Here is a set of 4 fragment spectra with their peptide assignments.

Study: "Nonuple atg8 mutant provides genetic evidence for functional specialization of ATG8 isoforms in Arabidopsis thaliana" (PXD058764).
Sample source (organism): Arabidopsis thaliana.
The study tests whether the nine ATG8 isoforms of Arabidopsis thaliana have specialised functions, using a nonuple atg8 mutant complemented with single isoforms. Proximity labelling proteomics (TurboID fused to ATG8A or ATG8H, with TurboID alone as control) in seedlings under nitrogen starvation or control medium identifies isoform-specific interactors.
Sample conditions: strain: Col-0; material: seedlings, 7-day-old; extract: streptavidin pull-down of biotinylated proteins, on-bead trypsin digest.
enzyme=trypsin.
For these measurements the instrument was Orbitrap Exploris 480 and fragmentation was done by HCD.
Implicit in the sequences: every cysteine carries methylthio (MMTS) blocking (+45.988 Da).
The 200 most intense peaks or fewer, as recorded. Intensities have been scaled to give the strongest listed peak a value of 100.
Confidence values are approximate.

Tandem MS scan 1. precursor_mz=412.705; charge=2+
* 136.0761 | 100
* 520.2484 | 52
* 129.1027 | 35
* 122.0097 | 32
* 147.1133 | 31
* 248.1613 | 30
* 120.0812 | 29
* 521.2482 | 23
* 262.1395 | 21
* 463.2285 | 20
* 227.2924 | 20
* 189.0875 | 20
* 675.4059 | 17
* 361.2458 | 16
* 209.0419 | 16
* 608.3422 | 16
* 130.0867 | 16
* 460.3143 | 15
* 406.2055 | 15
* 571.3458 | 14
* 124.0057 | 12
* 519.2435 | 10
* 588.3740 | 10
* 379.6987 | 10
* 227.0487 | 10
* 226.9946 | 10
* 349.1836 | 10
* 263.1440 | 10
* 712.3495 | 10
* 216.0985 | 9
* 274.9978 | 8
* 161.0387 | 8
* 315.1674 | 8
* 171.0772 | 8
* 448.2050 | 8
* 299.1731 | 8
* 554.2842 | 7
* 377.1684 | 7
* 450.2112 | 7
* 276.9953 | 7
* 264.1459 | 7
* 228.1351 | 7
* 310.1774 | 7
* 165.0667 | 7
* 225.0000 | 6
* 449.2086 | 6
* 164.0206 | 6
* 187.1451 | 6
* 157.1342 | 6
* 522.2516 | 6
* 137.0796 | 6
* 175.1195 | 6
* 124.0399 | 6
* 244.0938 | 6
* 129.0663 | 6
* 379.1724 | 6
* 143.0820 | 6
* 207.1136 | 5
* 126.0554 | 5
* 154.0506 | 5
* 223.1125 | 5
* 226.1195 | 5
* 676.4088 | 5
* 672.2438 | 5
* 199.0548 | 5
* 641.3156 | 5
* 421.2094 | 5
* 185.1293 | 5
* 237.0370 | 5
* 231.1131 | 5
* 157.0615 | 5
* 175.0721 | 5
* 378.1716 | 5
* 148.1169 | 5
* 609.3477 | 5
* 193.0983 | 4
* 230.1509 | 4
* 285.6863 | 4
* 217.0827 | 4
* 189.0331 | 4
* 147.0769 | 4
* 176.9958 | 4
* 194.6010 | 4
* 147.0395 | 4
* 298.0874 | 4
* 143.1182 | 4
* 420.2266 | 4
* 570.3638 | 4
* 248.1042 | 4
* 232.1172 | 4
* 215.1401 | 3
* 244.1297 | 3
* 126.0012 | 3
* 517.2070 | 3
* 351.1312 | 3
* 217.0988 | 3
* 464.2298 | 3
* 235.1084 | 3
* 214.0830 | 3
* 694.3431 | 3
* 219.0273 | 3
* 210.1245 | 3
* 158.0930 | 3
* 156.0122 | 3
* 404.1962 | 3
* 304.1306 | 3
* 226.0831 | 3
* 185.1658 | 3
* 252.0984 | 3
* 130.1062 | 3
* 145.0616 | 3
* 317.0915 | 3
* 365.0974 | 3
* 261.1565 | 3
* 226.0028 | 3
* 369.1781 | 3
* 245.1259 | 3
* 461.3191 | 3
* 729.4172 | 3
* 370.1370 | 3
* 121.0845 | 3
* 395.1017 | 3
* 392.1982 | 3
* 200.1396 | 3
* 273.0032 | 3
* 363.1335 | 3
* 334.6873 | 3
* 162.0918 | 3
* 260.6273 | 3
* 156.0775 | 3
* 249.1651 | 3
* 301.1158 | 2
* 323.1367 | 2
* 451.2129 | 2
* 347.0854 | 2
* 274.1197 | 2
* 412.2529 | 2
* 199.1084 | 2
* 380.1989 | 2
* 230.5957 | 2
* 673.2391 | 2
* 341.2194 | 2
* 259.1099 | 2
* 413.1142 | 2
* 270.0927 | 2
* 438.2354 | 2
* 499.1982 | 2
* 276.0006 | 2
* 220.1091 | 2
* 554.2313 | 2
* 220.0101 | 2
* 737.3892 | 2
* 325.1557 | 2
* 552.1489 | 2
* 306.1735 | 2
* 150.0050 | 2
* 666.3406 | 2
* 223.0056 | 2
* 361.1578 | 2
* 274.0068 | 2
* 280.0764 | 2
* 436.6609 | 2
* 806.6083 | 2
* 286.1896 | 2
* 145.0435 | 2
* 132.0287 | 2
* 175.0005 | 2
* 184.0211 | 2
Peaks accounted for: [(122.0097, "a1"), (129.1027, "y1-18"), (130.0867, "y1-17"), (130.1062, "y1-18 isotope"), (147.1133, "y1"), (148.1169, "y1 isotope"), (209.0419, "a2"), (219.0273, "b2-18"), (230.1509, "y2-18"), (237.0370, "b2"), (248.1613, "y2"), (249.1651, "y2 isotope"), (285.6863, "y5-18^2"), (286.1896, "y5-18^2 isotope"), (315.1674, "int. SQV"), (341.2194, "int. QVI"), (347.0854, "b3-18"), (361.2458, "y3"), (365.0974, "b3"), (404.1962, "prec-17^2"), (460.3143, "y4"), (461.3191, "y4 isotope"), (570.3638, "y5-18"), (571.3458, "y5-17"), (588.3740, "y5"), (675.4059, "y6"), (676.4088, "y6 isotope")]
Sequence: CSQVITK (0.99)

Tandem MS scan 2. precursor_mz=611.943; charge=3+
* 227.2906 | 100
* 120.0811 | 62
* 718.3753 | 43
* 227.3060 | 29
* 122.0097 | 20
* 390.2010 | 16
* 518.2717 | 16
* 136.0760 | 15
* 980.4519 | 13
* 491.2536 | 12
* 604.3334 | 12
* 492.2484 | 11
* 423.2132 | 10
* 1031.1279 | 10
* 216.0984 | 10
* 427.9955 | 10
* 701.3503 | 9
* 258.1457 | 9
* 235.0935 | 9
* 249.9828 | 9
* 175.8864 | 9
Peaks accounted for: [(120.0811, "Imm-F"), (216.0984, "b2"), (258.1457, "y2-18"), (390.2010, "y3"), (491.2536, "y4"), (604.3334, "y5"), (701.3503, "y6-17"), (718.3753, "y6"), (980.4519, "y8")]
Sequence: TNSFEQFCINLTNEK (0.90)

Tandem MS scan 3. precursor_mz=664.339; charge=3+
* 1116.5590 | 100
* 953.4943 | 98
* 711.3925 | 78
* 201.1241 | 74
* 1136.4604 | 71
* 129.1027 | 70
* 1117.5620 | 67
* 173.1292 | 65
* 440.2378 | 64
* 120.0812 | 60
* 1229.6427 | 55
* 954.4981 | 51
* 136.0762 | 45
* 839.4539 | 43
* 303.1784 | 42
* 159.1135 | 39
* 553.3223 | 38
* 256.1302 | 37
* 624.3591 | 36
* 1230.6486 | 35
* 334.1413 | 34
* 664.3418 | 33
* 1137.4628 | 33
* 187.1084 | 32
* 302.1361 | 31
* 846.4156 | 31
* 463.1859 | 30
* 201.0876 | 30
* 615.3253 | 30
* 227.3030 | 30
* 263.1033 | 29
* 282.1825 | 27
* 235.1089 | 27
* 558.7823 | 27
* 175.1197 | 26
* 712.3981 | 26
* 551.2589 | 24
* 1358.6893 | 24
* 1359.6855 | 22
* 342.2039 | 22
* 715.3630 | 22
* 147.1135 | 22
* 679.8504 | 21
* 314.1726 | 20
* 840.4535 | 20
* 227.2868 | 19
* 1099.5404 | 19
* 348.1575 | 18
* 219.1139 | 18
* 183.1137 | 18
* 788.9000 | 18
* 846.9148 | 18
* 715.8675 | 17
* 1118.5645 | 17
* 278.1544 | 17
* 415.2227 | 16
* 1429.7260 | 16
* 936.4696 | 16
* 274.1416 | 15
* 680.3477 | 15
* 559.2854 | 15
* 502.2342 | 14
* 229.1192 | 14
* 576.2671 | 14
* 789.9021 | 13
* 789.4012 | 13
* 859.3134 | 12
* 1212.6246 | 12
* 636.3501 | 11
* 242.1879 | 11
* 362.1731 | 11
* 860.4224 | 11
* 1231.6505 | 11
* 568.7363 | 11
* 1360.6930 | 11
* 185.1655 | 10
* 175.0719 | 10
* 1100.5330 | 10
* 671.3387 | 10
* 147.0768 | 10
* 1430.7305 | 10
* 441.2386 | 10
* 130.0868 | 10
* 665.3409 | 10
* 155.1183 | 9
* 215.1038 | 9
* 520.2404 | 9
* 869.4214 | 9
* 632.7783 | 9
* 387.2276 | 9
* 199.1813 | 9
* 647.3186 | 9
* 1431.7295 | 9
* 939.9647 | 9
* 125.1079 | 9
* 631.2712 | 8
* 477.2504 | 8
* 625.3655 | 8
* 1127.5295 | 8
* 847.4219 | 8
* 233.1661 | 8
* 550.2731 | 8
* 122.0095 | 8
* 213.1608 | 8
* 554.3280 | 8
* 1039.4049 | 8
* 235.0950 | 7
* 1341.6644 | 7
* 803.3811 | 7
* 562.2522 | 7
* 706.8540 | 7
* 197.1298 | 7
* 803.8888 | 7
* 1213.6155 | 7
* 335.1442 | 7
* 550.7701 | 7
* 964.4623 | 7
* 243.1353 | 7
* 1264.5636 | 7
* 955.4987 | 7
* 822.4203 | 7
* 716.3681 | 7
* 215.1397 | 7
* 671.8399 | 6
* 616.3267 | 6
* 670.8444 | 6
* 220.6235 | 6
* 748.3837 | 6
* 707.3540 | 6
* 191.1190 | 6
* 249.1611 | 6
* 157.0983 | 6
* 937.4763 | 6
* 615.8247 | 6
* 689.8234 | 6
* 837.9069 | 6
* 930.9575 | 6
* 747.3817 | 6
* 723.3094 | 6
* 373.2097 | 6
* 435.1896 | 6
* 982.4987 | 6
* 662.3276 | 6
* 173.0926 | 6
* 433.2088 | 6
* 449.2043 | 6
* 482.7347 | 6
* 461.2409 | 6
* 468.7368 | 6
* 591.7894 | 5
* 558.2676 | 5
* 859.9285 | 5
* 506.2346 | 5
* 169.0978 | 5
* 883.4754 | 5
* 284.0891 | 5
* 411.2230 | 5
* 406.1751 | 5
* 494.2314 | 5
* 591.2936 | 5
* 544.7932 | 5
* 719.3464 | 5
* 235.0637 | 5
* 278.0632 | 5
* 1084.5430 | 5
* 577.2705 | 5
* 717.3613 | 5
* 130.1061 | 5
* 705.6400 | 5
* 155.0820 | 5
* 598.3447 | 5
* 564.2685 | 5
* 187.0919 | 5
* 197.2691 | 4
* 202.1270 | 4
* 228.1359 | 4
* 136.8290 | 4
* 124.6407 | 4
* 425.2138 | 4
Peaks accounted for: [(120.0812, "Imm-F"), (136.0762, "Imm-Y"), (159.1135, "int. SV-28"), (169.0978, "int. SV-18"), (173.0926, "int. AE-28"), (173.1292, "a2"), (175.1197, "y1"), (183.1137, "b2-18"), (187.1084, "int. SV"), (191.1190, "int. FA-28"), (201.0876, "int. AE"), (201.1241, "b2"), (202.1270, "b2 isotope"), (215.1038, "int. VD"), (215.1397, "int. EL-28"), (219.1139, "int. FA"), (220.6235, "y3^2"), (235.1089, "int. DF-28"), (243.1353, "int. EL"), (263.1033, "int. DF"), (282.1825, "b3-18"), (302.1361, "int. SVD"), (303.1784, "y2"), (314.1726, "int. AEL"), (334.1413, "int. DFA"), (335.1442, "int. DFA isotope"), (348.1575, "int. FAE"), (362.1731, "int. VDF"), (387.2276, "a4"), (406.1751, "int. YNQ"), (411.2230, "y7-18^2"), (415.2227, "b4"), (433.2088, "int. VDFA"), (440.2378, "y3"), (441.2386, "y3 isotope"), (449.2043, "int. SVDF"), (461.2409, "int. FAEL"), (463.1859, "int. DFAE"), (468.7368, "y8-17^2"), (477.2504, "y8^2"), (520.2404, "int. ELYN"), (550.2731, "y9-17^2"), (550.7701, "y9-17^2 isotope"), (553.3223, "y4"), (554.3280, "y4 isotope"), (558.7823, "y9^2"), (559.2854, "y9^2 isotope"), (615.3253, "y10^2"), (615.8247, "y10^2 isotope"), (616.3267, "y10^2 2nd isotope"), (624.3591, "y5"), (625.3655, "y5 isotope"), (664.3418, "prec^3"), (670.8444, "y11-18^2"), (671.3387, "y11-17^2"), (671.8399, "y11-17^2 isotope"), (679.8504, "y11^2"), (680.3477, "y11^2 isotope"), (706.8540, "y12-17^2"), (707.3540, "y12-17^2 isotope"), (711.3925, "y6"), (712.3981, "y6 isotope"), (715.3630, "y12^2"), (715.8675, "y12^2 isotope"), (716.3681, "y12^2 2nd isotope"), (788.9000, "y13^2"), (789.4012, "y13^2 isotope"), (789.9021, "y13^2 2nd isotope"), (822.4203, "y7-17"), (837.9069, "y14-17^2"), (839.4539, "y7"), (840.4535, "y7 isotope"), (846.4156, "y14^2"), (846.9148, "y14^2 isotope"), (847.4219, "y14^2 2nd isotope"), (930.9575, "y16-17^2"), (936.4696, "y8-17"), (937.4763, "y8-17 isotope"), (953.4943, "y8"), (954.4981, "y8 isotope"), (955.4987, "y8 2nd isotope"), (1099.5404, "y9-17"), (1116.5590, "y9"), (1117.5620, "y9 isotope"), (1118.5645, "y9 2nd isotope"), (1212.6246, "y10-17"), (1229.6427, "y10"), (1230.6486, "y10 isotope"), (1231.6505, "y10 2nd isotope"), (1341.6644, "y11-17"), (1358.6893, "y11"), (1359.6855, "y11 isotope"), (1360.6930, "y11 2nd isotope"), (1429.7260, "y12"), (1430.7305, "y12 isotope"), (1431.7295, "y12 2nd isotope")]
Sequence: LSVDFAELYNQSALHQR (0.99)

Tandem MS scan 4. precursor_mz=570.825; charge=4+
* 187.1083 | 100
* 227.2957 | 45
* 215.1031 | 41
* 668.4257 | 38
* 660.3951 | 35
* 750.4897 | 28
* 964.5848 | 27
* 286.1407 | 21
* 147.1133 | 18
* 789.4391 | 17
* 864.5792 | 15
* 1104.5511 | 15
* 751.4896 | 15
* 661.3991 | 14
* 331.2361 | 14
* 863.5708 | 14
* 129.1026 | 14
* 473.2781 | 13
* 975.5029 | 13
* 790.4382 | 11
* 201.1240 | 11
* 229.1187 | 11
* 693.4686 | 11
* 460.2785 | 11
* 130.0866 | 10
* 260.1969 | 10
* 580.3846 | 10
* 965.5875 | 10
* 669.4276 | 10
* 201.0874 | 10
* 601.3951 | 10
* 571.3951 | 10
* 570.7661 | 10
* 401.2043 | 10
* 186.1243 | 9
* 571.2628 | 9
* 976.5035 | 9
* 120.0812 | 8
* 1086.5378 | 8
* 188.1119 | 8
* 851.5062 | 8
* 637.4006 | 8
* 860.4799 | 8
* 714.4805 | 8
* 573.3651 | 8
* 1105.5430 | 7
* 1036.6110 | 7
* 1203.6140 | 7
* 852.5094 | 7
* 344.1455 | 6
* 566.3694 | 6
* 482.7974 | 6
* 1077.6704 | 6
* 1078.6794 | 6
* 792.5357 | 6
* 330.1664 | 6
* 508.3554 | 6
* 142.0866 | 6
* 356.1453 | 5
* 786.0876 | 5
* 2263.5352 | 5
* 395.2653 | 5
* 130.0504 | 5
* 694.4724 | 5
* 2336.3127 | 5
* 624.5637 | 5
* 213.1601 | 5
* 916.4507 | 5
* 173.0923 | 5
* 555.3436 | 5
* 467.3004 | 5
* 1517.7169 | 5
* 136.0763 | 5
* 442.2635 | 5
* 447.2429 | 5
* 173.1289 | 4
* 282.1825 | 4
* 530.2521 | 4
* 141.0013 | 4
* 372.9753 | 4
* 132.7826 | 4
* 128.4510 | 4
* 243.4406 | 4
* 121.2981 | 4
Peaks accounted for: [(129.1026, "y1-18"), (130.0866, "y1-17"), (147.1133, "y1"), (173.0923, "int. AE-28"), (173.1289, "int. SI-28"), (186.1243, "int. GK"), (187.1083, "a2"), (188.1119, "a2 isotope"), (201.0874, "int. AE"), (201.1240, "int. SI"), (213.1601, "int. IV"), (215.1031, "b2"), (229.1187, "int. VE"), (260.1969, "y2"), (282.1825, "int. PIA"), (286.1407, "b3"), (330.1664, "int. ESI"), (331.2361, "y3"), (344.1455, "int. VED"), (395.2653, "int. PIAL"), (401.2043, "int. AESI"), (442.2635, "y4-18"), (460.2785, "y4"), (482.7974, "b10^2"), (573.3651, "y5"), (660.3951, "y6"), (661.3991, "y6 isotope"), (789.4391, "y7"), (790.4382, "y7 isotope"), (851.5062, "b9"), (852.5094, "b9 isotope"), (860.4799, "y8"), (964.5848, "b10"), (965.5875, "b10 isotope"), (975.5029, "y9"), (976.5035, "y9 isotope"), (1077.6704, "b11"), (1078.6794, "b11 isotope"), (1086.5378, "y10-18"), (1104.5511, "y10"), (1203.6140, "y11")]
Sequence: DVAVGKPIALIVEDAESIEAIK (0.99)